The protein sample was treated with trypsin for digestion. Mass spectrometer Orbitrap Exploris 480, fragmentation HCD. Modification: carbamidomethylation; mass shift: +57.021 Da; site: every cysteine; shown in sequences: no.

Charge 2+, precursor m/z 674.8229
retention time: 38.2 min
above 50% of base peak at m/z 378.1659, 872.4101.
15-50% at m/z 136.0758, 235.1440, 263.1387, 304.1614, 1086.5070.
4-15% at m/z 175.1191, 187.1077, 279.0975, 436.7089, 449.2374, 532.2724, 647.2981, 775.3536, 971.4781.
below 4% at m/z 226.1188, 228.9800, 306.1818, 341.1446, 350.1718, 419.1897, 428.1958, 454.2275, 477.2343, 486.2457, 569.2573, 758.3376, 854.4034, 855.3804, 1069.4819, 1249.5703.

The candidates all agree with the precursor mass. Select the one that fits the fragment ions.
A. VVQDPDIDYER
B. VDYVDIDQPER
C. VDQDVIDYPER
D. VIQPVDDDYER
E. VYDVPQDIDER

VYDVPQDIDER (E). Matching the b and y ions to the spectrum gives 3 for A, 9 for B, 3 for C, 3 for D and 15 for E.

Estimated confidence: near certain
Assignments:
136.0758,Imm-Y
175.1191,y1
226.1188,internal PQ
235.1440,a2
263.1387,b2
279.0975,internal YD
304.1614,y2
341.1446,internal PQD
350.1718,a3
378.1659,b3
419.1897,y3
428.1958,y7-NH3++
436.7089,y7++
449.2374,a4
454.2275,internal PQDI
477.2343,b4
486.2457,y8++
532.2724,y4
569.2573,internal PQDID
647.2981,y5
758.3376,y6-NH3
775.3536,y6
854.4034,y7-H2O
855.3804,y7-NH3
872.4101,y7
971.4781,y8
1069.4819,y9-NH3
1086.5070,y9
1249.5703,y10